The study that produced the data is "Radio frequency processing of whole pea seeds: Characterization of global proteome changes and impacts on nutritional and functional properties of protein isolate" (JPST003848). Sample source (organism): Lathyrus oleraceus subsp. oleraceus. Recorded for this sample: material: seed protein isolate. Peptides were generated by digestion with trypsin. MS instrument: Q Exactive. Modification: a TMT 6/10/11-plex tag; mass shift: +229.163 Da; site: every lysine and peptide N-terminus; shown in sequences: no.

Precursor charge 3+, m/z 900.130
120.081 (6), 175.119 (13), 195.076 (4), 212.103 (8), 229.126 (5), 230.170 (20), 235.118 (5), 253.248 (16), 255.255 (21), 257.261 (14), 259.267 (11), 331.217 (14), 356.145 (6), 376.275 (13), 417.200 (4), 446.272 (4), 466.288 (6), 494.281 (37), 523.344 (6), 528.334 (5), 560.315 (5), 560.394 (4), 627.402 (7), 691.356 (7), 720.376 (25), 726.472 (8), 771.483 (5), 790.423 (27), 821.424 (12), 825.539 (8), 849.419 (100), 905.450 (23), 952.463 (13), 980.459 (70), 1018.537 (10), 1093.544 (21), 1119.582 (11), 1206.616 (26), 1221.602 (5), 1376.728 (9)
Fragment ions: y1 +R = 175.119 | y4 +SIA = 446.272 | y5 +N = 560.315 | y6 +M = 691.356 | y7 +V = 790.423 | y8 +D = 905.450 | y9 +I = 1018.537 | y10 +T = 1119.582 | y11 +S = 1206.616 | y13 +GI = 1376.728 | b1 +T = 331.217 | b2 +Y = 494.281 | b4 +PE = 720.376 | b5 +E = 849.419 | b6 +M = 980.459 | b7 +I = 1093.544 | b8 +Q = 1221.602 | a2 = 466.288 | a5 = 821.424 | a6 = 952.463 | internal PEE = 356.145 | internal STID = 417.200 | whole tag = 230.170
Suggested sequence: TYPEEMIQTGISTIDVMNSIAR, probability 99%
Mods: only the fixed ones
Chemical formula: C113[13C]4H193N28[15N]O39S2
Calculated monoisotopic mass: 2697.3556 Da
Share of listed intensity explained: 76%
Cleavages seen: 17 of 21
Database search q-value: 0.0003
Neutral mass: 2697.368 Da
Order not shown by the fragments: P3-E4, G10-I11, S19-A21